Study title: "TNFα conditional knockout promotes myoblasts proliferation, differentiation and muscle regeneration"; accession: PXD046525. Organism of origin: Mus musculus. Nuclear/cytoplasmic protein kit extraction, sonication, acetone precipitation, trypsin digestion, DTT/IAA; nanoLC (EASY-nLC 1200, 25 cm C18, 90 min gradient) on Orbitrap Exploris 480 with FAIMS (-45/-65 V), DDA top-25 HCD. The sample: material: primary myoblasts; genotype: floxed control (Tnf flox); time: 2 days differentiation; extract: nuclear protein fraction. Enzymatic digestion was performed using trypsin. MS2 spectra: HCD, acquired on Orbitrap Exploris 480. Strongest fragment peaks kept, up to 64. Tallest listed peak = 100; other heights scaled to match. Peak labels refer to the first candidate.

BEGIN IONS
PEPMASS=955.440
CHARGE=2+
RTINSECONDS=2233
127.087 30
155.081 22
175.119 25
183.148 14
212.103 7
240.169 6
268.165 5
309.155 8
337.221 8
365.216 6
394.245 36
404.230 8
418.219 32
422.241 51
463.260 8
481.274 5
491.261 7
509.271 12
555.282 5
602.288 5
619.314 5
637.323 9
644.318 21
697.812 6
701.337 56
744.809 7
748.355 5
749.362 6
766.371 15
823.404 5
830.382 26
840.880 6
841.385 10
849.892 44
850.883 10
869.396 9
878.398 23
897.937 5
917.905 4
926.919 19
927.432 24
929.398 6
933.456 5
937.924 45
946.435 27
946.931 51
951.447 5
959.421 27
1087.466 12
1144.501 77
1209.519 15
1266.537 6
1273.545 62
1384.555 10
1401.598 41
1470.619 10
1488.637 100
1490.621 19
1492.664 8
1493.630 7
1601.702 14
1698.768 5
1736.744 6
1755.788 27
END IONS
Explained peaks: 175.119 y1, 418.219 y3, 644.318 y5, 701.337 y6, 830.382 y7, 959.421 y8, 1087.466 y9, 1144.501 y10, 1273.545 y11, 1401.598 y12, 1488.637 y13, 744.809 y13++, 1601.702 y14, 1698.768 y15, 849.892 y15++, 1755.788 y16, 878.398 y16++, 926.919 y17++, 155.081 b2, 212.103 b3, 309.155 b4, 422.241 b5, 509.271 b6, 637.323 b7, 766.371 b8, 823.404 b9, 951.447 b10, 1209.519 b12, 1266.537 b13, 1492.664 b15, 1384.555 y12-NH3, 1470.619 y13-H2O, 840.880 y15-H2O++, 841.385 y15-NH3++, 869.396 y16-H2O++, 917.905 y17-H2O++, 404.230 b5-H2O, 491.261 b6-H2O, 619.314 b7-H2O, 748.355 b8-H2O, 933.456 b10-H2O, 127.087 a2, 394.245 a5, 481.274 a6, 946.435 prec-H2O++, 946.931 prec-NH3++, 268.165 internal GPI, 365.216 internal PGPI
Candidate: GPGPISQEGQEEGPEGWR 99%
Modified residues: none
Molecular formula: C81H120N24O30
Backbone bonds with an ion: 15 of 17
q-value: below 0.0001
Protein: MICAL-like protein 2 (Micall2, Q3TN34)
Measured neutral mass: 1908.865 Da
Residues the ladder does not order: P14-E15, G16-W17